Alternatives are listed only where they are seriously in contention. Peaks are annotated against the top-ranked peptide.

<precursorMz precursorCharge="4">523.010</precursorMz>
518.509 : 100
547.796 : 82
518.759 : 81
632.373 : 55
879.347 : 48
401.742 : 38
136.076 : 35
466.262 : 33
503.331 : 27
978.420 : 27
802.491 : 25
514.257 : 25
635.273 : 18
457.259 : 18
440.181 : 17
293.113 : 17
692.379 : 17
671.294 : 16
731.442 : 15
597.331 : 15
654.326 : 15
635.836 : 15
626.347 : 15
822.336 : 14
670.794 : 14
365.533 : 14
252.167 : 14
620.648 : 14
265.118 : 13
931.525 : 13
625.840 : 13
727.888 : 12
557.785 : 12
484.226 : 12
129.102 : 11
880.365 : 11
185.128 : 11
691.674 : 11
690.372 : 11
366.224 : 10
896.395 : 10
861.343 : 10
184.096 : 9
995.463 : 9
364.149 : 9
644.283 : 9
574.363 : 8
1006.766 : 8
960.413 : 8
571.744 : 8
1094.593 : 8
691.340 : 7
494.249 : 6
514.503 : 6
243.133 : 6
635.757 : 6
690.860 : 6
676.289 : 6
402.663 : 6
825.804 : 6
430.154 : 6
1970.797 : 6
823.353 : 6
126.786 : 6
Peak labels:
y4: 503.331
y4^2+: 252.167
y5 +E: 632.373
y6 +V: 731.442
y6^2+: 366.224
y7 +A: 802.491
y7^2+: 401.742
y8 +E: 931.525
y8^2+: 466.262
y9 +Y: 1094.593
y9^2+: 547.796
y9^3+: 365.533
y10^2+ +V: 597.331
y11^2+ +G: 625.840
y12^2+ +E: 690.372
y15^3+ +DHK[+100.0160]: 620.648
y16^3+ +T: 654.326
b10^2+: 644.283
y8-H2O^2+: 457.259
b6-NH3: 822.336
b7-NH3: 879.347
b7-NH3^2+: 440.181
b8-NH3: 978.420
b10-H2O^2+: 635.273
b10-NH3^2+: 635.757
b11-H2O^2+: 670.794
b11-NH3^2+: 671.294
prec-H2O^4+: 518.509
prec-NH3^4+: 518.759
int YE-CO: 265.118
int YE: 293.113
int YEA: 364.149
immonium Y: 136.076
y11^2+ iso1: 626.347
Match: QTDHK[+100.0160]EGVYEAVESLKR
Est. probability: 99%
PTMs: succinylation on K5 | Matched intensity: 75% | Backbone bonds with an ion: 11 of 16 | Protein's organism: Saccharomyces cerevisiae | Neutral mass: 2088.011 Da | Order not fixed by the main ion series: D3-K5, S14-R17

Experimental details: Sample from Saccharomyces cerevisiae. The sample: material: mitochondria (mitoplasts); genotype: wild type; extract: anti-succinyllysine enrichment. Protease: trypsin. Spectra were recorded on LTQ Orbitrap Elite using HCD fragmentation.